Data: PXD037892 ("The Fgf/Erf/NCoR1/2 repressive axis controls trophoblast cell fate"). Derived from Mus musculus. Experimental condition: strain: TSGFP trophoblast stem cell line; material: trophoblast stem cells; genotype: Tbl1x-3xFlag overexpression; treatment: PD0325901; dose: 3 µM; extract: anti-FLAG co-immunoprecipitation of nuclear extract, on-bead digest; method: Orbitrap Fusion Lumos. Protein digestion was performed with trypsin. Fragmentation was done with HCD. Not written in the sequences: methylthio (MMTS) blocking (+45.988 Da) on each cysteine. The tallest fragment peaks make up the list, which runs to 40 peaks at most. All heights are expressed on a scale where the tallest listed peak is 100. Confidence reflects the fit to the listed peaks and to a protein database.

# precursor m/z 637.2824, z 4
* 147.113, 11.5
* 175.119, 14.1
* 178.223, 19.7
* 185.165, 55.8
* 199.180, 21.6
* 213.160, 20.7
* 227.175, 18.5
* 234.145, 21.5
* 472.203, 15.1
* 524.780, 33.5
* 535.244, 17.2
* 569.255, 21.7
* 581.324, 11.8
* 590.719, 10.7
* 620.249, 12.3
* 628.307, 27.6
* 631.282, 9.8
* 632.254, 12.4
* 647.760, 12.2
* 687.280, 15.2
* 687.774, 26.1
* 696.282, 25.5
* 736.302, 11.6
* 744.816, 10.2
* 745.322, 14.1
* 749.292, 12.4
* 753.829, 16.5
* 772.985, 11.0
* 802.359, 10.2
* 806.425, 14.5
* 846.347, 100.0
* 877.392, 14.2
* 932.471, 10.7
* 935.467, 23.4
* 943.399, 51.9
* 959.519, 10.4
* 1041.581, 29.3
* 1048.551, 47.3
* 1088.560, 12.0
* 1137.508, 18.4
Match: VIQWCTHHKDDPPPPEDDENK
Confidence: probable
Formula: C109H160N30O37S2; Bond coverage: 8 of 20; Organism: Mus musculus; Stretches of unproven order: V1-I2, Q3-D11, D17-N20
Peaks accounted for:
* 147.113, 11.5 (y1)
* 175.119, 14.1 (?)
* 178.223, 19.7 (?)
* 185.165, 55.8 (a2)
* 199.180, 21.6 (?)
* 213.160, 20.7 (b2)
* 227.175, 18.5 (?)
* 234.145, 21.5 (?)
* 472.203, 15.1 (y8^2)
* 524.780, 33.5 (?)
* 535.244, 17.2 (b13^3)
* 569.255, 21.7 (y10^2)
* 581.324, 11.8 (?)
* 590.719, 10.7 (?)
* 620.249, 12.3 (y5)
* 628.307, 27.6 (?)
* 631.282, 9.8 (?)
* 632.254, 12.4 (?)
* 647.760, 12.2 (?)
* 687.280, 15.2 (?)
* 687.774, 26.1 (?)
* 696.282, 25.5 (?)
* 736.302, 11.6 (?)
* 744.816, 10.2 (?)
* 745.322, 14.1 (b12-NH3^2)
* 749.292, 12.4 (y6)
* 753.829, 16.5 (b12^2)
* 772.985, 11.0 (?)
* 802.359, 10.2 (b13^2)
* 806.425, 14.5 (?)
* 846.347, 100.0 (y7)
* 877.392, 14.2 (?)
* 932.471, 10.7 (?)
* 935.467, 23.4 (?)
* 943.399, 51.9 (y8)
* 959.519, 10.4 (?)
* 1041.581, 29.3 (?)
* 1048.551, 47.3 (?)
* 1088.560, 12.0 (?)
* 1137.508, 18.4 (y10)
Likely interfering peptide: LILETVKEDSK, 2+, precursor 637.86. Ions: 227.175 -> b2, 234.145 -> y2, 806.425 -> y7, 935.467 -> y8, 1041.581 -> b9, 1048.551 -> y9